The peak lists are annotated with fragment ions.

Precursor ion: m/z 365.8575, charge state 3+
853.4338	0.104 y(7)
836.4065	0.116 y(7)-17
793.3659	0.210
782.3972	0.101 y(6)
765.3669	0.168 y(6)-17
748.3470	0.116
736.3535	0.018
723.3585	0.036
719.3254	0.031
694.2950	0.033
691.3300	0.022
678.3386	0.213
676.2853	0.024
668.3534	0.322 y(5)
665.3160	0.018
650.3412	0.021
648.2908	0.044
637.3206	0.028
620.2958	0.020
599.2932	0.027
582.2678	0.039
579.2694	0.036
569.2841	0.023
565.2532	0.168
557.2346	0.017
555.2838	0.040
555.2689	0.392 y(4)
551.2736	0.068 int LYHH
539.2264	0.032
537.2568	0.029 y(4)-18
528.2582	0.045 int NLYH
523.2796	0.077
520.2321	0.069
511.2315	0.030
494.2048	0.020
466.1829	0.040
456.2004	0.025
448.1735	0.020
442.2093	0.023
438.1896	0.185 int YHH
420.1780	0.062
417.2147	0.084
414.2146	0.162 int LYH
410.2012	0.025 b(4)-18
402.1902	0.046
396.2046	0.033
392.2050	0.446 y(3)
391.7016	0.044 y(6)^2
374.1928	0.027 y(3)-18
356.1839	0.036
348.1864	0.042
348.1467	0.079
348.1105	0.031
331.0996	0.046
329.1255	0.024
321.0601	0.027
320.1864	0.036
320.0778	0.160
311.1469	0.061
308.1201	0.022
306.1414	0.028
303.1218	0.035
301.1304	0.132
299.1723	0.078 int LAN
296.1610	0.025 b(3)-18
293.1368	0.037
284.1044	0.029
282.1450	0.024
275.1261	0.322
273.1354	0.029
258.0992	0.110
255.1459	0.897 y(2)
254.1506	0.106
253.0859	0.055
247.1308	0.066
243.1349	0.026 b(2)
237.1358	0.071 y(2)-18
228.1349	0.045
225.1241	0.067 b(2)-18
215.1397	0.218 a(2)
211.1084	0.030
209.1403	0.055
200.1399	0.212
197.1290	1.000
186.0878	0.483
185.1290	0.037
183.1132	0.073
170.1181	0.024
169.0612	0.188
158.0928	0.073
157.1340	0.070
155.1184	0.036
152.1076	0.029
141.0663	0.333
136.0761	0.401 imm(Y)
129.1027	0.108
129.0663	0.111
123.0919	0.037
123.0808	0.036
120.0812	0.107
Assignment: ELANLYHHV
ID confidence: near certain, 99%
Not ruled out: none close
Mods: none | Error: -0.2 ppm | Backbone bonds with an ion: 6 of 8 | Organism: Homo sapiens | Observed mass: 1094.551 Da | Residues the ladder does not order: E1-L2, H8-V9

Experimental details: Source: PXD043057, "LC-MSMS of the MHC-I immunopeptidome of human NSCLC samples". Species: Homo sapiens. The sample: material: lung tumor tissue; clinical group: non-small cell lung carcinoma; extract: MHC class I immunoprecipitation (W6/32), eluted peptides. Enzyme field: none; sample not digested. The peptides were measured on orbitrap.